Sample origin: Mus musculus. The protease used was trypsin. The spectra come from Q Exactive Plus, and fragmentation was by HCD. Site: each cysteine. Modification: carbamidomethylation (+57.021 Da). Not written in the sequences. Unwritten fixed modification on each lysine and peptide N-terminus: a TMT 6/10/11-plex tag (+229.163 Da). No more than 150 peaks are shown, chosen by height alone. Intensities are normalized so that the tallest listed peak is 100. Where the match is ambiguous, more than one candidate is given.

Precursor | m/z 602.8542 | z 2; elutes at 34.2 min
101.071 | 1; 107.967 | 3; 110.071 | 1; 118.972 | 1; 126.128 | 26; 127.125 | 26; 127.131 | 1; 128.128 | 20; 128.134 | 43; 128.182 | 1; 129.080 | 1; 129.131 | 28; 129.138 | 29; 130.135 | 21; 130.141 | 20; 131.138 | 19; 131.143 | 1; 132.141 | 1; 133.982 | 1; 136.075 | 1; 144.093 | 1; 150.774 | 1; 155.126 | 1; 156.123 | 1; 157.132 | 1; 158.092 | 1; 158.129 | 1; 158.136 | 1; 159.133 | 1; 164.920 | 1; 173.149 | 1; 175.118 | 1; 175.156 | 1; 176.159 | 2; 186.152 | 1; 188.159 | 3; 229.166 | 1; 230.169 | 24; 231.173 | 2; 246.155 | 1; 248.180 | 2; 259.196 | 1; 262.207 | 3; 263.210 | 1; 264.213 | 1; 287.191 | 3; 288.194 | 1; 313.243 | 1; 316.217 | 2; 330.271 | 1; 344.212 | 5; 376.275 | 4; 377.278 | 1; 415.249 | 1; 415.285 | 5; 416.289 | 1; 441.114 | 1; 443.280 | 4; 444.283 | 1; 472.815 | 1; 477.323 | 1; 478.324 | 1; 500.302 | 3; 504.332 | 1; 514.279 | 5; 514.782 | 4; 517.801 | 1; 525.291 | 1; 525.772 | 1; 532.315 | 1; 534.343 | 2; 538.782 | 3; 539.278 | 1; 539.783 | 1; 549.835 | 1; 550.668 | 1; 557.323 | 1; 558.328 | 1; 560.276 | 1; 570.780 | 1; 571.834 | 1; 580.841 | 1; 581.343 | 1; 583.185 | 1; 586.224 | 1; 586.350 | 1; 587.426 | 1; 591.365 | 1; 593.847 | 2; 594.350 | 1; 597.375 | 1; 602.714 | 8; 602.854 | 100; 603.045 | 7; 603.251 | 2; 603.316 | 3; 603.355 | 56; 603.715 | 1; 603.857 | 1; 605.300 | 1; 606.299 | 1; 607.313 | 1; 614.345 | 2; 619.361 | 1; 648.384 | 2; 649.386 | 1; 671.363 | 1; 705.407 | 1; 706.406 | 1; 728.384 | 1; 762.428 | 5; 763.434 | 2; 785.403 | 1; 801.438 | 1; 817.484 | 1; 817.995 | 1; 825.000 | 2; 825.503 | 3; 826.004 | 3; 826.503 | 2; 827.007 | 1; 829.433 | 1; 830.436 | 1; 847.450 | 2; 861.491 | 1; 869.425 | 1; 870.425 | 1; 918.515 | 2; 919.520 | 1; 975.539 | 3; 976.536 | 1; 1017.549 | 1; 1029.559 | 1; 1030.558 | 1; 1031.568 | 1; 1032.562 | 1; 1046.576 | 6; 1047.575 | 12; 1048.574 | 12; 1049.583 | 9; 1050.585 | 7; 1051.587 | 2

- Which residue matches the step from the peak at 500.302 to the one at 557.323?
  Gap of 57.021 observed, consistent with residue mass 57.021 for glycine (G).

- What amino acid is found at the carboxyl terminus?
  Lysine, symbol K.

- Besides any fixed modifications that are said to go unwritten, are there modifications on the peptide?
  No modifications to list.

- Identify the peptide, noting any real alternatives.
  GGVGGGGGTK (prob. 99%)

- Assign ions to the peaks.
  602.854 precursor++, 128.134 reporter ion, 129.138 reporter ion, 129.131 reporter ion, 126.128 reporter ion, 127.125 reporter ion, 230.169 tag ion, 130.135 reporter ion, 130.141 reporter ion, 128.128 reporter ion, 131.138 reporter ion, 344.212 b2, 762.428 y7, 415.285 a3, 376.275 y1, 443.280 b3, 287.191 b1, 500.302 b4, 316.217 a2, 648.384 y5, 763.434 y7 isotope, 593.847 precursor-H2O++, 231.173 tag ion isotope, 918.515 y9, 614.345 b6, 534.343 y3, 127.131 reporter ion, 594.350 precursor-H2O++ isotope, 557.323 b5, 728.384 b8, 591.365 y4, 705.407 y6, 829.433 b9, 671.363 b7, 801.438 a9, 477.323 y2, 444.283 b3 isotope, 259.196 a1, 416.289 a3 isotope, 377.278 y1 isotope, 706.406 y6 isotope, 861.491 y8, 131.143 reporter ion, 919.520 y9 isotope, 132.141 reporter ion isotope, 830.436 b9 isotope, 478.324 y2 isotope, 649.386 y5 isotope, 586.350 a6, 558.328 b5 isotope, 288.194 b1 isotope

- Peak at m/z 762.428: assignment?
  The ion at m/z 762.428 is y7, corresponding to the last 7 residues (GGGGGTK), charge 1+.

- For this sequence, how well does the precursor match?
  Error -3.2 ppm vs. calculated m/z 602.8561.